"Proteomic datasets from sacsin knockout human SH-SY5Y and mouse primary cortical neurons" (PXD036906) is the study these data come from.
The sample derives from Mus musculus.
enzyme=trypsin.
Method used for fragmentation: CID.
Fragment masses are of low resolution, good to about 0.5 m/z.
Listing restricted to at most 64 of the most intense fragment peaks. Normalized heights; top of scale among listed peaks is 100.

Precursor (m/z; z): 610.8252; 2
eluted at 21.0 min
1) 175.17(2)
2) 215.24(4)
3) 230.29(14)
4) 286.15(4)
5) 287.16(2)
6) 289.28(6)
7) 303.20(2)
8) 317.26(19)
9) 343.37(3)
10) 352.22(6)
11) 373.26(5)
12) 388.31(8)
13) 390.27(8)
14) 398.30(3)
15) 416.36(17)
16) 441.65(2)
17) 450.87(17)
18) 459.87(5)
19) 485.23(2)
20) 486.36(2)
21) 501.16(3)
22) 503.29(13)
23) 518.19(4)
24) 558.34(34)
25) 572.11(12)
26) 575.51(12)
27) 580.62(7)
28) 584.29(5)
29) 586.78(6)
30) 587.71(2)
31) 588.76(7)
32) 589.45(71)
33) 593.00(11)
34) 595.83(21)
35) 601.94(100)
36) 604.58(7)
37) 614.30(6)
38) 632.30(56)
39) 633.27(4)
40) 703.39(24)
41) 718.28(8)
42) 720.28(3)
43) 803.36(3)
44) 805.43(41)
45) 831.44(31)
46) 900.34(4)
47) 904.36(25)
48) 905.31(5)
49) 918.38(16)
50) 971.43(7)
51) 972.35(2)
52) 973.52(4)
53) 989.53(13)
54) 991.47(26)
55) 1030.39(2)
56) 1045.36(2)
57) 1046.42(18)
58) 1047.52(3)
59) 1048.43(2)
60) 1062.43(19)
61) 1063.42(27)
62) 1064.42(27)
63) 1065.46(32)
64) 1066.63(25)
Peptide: (tmt)-SVSEAQSAGR [confident]
Formula: C46[13C]4H86N15[15N]O19
Theoretical neutral mass: 1219.6360 Da
Explained intensity: 60%
Cleavages seen: 9 of 9
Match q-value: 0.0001
Organism: Mus musculus
Residues the ladder does not order: none
Peak labels: 175.17 y1, 215.24 y2-NH3, 289.28 a1, 303.20 y3, 317.26 b1, 373.26 y4-NH3, 388.31 a2, 390.27 y4, 398.30 b2-H2O, 416.36 b2, 485.23 b3-H2O, 501.16 y5-NH3, 503.29 b3, 518.19 y5, 589.45 y6, 601.94 p-H2O^2+, 614.30 b4-H2O, 632.30 b4, 633.27 b4 iso1, 703.39 b5, 718.28 y7, 805.43 y8, 831.44 b6, 900.34 b7-H2O, 904.36 y9, 905.31 y9 iso1, 918.38 b7, 971.43 b8-H2O, 989.53 b8, 1046.42 b9, 1047.52 b9 iso1